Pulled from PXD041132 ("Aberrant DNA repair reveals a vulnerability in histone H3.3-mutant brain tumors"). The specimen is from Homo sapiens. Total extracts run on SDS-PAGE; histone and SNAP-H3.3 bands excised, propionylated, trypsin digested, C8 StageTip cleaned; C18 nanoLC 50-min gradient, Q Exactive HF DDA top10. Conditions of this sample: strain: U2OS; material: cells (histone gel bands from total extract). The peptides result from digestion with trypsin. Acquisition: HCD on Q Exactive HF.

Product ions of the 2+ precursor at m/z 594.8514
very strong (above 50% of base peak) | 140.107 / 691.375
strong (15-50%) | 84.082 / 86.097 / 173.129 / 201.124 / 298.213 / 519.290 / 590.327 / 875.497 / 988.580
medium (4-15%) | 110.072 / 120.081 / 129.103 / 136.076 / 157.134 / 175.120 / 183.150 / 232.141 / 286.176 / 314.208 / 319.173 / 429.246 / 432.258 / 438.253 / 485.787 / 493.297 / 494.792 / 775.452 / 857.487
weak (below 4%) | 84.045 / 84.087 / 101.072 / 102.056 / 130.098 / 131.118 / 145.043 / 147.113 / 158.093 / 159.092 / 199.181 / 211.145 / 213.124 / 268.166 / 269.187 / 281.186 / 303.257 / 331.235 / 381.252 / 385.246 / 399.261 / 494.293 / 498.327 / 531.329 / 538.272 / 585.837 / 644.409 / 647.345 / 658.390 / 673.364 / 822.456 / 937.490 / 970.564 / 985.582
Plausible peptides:
1. SLLK(prop)TASLSGR	good, 90%
Mods: propionylation on K4
Elemental formula: C51H93N15O17
Explained intensity: 67%
Protein: Ethylmalonyl-CoA decarboxylase (ECHDC1, Q9NTX5)
Protein positions: 10-20
Taxon: Homo sapiens
Neutral mass: 1187.688 Da
Explained peaks:
691.375 y7
875.497 y8
86.097 Imm-L/I
173.129 a2
201.124 b2
590.327 y6
988.580 y9
519.290 y5
298.213 LK(prop) internal
175.120 y1
494.792 y9 2+
319.173 y3
485.787 y9-H2O 2+
438.253 y8 2+
314.208 b3
857.487 y8-H2O
429.246 y8-H2O 2+
432.258 y4
286.176 K(prop)T internal
232.141 y2
399.261 LK(prop)T internal
673.364 y7-H2O
970.564 y9-H2O
498.327 b4
381.252 LK(prop)T-H2O internal
268.166 K(prop)T-H2O internal
158.093 y1-NH3